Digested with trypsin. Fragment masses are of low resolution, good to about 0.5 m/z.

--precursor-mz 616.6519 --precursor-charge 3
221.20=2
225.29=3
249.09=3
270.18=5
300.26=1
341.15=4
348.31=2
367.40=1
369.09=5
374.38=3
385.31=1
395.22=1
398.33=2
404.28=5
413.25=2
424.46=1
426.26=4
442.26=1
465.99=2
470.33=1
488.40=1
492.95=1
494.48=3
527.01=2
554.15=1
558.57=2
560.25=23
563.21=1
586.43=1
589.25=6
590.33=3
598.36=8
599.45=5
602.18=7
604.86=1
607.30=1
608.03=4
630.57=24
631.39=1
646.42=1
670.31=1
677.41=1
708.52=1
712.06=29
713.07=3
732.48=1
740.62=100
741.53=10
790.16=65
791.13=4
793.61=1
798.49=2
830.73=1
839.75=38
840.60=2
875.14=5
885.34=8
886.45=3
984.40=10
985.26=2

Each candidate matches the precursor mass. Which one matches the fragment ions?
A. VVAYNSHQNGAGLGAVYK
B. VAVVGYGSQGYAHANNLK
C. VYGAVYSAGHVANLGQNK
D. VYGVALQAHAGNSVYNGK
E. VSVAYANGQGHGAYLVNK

B: VAVVGYGSQGYAHANNLK. Matched b and y ions per candidate: 6 for A, 18 for B, 4 for C, 3 for D and 1 for E.

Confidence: very high
Explained peaks: 270.18 is b3; 369.09 is b4; 374.38 is y3; 426.26 is b5; 494.48 is y9++; 558.57 is y10++; 560.25 is y16+++; 589.25 is b6; 590.33 is b6 M+1; 630.57 is y12++; 712.06 is y13++; 740.62 is y14++; 790.16 is y15++; 839.75 is y16++; 875.14 is y17++